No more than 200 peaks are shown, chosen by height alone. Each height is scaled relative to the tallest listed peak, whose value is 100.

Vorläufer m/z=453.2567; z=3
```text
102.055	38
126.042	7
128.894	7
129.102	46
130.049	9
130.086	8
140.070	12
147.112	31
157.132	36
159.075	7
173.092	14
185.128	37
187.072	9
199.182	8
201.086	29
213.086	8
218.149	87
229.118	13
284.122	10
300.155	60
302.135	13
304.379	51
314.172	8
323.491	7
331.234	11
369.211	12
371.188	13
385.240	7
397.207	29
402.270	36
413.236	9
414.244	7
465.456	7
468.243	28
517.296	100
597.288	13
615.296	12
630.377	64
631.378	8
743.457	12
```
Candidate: ETALAELLDAIAK
Match confidence: high, 99%
Other possibilities: none
PTMs: none
Explained intensity: 85%
Assignments: a1 (102.06), y1-H2O (129.10), y1-NH3 (130.09), y1 (147.11), int(AL-CO) (157.13), int(DA-CO) (159.08), int(TA) (173.09), int(AL) (185.13), int(DA) (187.07), int(AE) (201.09), b2-H2O (213.09), y2 (218.15), int(LD) (229.12), b3-H2O (284.12), int(LDA) (300.16), b3 (302.14), int(LAE) (314.17), y3 (331.23), y4-NH3 (385.24), b4-H2O (397.21), y4 (402.27), int(LLDA) (413.24), b5-H2O (468.24), y5 (517.30), b6-H2O (597.29), b6 (615.30), y6 (630.38), y6 13C (631.38), y7 (743.46)

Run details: The sample under study is from Prorocentrum donghaiense. The sample: material: cells (field phytoplankton); setting: coastal sea, dinoflagellate bloom area; extract: tryptic peptides, high-pH reversed-phase fraction. The peptides result from digestion with trypsin. Setup: Q Exactive HF, HCD.